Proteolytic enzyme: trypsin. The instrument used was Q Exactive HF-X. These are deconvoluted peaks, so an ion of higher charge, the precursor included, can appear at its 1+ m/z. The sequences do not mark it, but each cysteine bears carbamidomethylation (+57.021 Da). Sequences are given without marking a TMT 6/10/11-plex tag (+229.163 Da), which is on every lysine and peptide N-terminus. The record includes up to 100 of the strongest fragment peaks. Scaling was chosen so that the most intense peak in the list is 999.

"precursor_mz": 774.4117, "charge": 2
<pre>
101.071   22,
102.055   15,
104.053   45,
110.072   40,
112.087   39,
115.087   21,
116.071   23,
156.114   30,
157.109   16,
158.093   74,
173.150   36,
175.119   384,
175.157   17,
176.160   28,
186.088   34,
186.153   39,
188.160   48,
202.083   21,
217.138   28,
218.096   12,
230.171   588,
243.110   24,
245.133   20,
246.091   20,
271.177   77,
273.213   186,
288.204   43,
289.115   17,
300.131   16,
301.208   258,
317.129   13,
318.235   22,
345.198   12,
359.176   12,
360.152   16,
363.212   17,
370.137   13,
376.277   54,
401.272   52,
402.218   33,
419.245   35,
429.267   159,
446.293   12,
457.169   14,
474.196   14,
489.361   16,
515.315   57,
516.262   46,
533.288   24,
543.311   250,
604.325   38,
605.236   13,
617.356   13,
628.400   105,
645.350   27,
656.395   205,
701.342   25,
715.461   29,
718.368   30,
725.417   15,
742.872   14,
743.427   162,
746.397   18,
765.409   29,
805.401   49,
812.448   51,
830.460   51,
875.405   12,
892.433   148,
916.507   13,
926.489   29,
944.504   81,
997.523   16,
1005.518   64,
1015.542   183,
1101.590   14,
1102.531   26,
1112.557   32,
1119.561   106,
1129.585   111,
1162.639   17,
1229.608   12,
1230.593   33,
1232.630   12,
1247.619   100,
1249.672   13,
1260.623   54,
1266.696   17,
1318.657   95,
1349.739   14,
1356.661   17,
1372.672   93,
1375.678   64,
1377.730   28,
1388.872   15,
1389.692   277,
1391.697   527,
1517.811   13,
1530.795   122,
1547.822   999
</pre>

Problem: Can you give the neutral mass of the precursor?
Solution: A neutral mass of 1546.809 Da follows from (m/z − 1.00728) × 2.

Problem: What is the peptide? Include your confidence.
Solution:
  AQNISSNANMLR, 99%

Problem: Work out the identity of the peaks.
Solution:
175.119  y(1)+
288.204  y(2)+
419.245  y(3)+
533.288  y(4)+
604.325  y(5)+
718.368  y(6)+
805.401  y(7)+
892.433  y(8)+
1005.518  y(9)+
1119.561  y(10)+
1247.619  y(11)+
301.208  b(1)+
429.267  b(2)+
543.311  b(3)+
656.395  b(4)+
743.427  b(5)+
830.460  b(6)+
944.504  b(7)+
1015.542  b(8)+
1129.585  b(9)+
1260.623  b(10)+
157.109  y(1)-H2O+
158.093  y(1)-NH3+
271.177  y(2)-NH3+
402.218  y(3)-NH3+
516.262  y(4)-NH3+
701.342  y(6)-NH3+
875.405  y(8)-NH3+
1102.531  y(10)-NH3+
1229.608  y(11)-H2O+
1230.593  y(11)-NH3+
725.417  b(5)-H2O+
812.448  b(6)-H2O+
926.489  b(7)-H2O+
997.523  b(8)-H2O+
1112.557  b(9)-NH3+
273.213  a(1)+
401.272  a(2)+
515.315  a(3)+
628.400  a(4)+
916.507  a(7)+
1101.590  a(9)+
1232.630  a(10)+
765.409  prec-H2O++
1547.822  prec+
186.088  int(NA)
202.083  int(SN)
217.138  int(ML-CO)
218.096  int(NM-CO)
243.110  int(QN)
245.133  int(ML)
246.091  int(NM)
289.115  int(SSN)
300.131  int(NAN)
317.129  int(ANM)
359.176  int(NML)
360.152  int(SSNA)
101.071  imm. Q
104.053  imm. M
112.087  imm. R-NH3
230.171  cleaved tag

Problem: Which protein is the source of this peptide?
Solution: Cytoskeleton-associated protein 5 (CKAP5, Q14008), residues 1442 to 1453.

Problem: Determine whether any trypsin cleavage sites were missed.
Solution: Count: 0.